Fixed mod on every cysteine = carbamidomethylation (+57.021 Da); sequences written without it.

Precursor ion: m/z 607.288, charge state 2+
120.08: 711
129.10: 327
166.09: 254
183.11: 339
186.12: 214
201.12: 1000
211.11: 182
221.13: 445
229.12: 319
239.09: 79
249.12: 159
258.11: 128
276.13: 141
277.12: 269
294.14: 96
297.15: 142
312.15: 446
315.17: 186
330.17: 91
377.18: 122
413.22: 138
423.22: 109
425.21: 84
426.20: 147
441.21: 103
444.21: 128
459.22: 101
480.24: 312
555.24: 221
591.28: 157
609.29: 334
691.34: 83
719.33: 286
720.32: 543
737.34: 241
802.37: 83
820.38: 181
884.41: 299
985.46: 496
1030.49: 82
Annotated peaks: 166.09 [y1], 423.22 [y3], 480.24 [y4], 609.29 [y5], 737.34 [y6], 884.41 [y7], 985.46 [y8], 229.12 [b2], 330.17 [b3], 277.12 [y2-H2O], 591.28 [y5-H2O], 719.33 [y6-H2O], 720.32 [y6-NH3], 211.11 [b2-H2O], 312.15 [b3-H2O], 459.22 [b4-H2O], 1030.49 [b9-H2O], 201.12 [a2], 186.12 [internal-GK], 221.13 [internal-TF-CO], 249.12 [internal-TF], 258.11 [internal-QE], 276.13 [internal-FQ], 297.15 [internal-EGK-H2O], 315.17 [internal-EGK], 377.18 [internal-TFQ], 444.21 [internal-EGKE], 120.08 [immonium F]
Proposed sequence: EVTFQEGKEF 99%
Modifications: none; Chemical formula: C55H80N12O19; Theoretical neutral mass: 1212.5663 Da; Explained intensity: 81%; Backbone bonds with an ion: 7 of 9; Protein match: Ras-related protein Rab-17 (RAB17, Q9H0T7); Order not shown by the fragments: E1-V2, K8-E9

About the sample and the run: Derived from Homo sapiens. Ions fragmented via HCD.